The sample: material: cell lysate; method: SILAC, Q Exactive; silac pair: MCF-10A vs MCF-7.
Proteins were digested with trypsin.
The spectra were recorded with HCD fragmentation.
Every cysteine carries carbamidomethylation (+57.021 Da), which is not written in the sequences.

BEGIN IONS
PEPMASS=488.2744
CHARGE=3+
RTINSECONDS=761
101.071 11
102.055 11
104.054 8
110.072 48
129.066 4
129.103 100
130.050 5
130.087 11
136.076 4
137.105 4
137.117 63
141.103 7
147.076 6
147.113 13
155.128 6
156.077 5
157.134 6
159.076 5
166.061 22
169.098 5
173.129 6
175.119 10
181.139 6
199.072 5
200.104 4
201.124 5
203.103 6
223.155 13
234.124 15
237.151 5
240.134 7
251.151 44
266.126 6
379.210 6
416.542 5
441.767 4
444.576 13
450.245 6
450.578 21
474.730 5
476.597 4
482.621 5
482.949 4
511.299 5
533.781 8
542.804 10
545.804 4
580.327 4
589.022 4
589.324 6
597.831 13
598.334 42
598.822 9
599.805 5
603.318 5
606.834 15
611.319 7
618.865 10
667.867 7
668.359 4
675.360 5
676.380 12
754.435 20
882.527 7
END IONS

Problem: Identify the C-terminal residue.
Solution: Lysine, K.

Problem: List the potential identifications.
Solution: LHQAMKGVGTRHK
Match confidence: 0.99

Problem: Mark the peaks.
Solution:
147.113 → y1
598.334 → y5
754.435 → y7
882.527 → y8
441.767 → y8²⁺
542.804 → y10²⁺
606.834 → y11²⁺
675.360 → y12²⁺
450.578 → y12³⁺
251.151 → b2
379.210 → b3
450.245 → b4
129.103 → y1-H2O
130.087 → y1-NH3
580.327 → y5-H2O
597.831 → y11-H2O²⁺
223.155 → a2
101.071 → imm. Q
104.054 → imm. M
110.072 → imm. H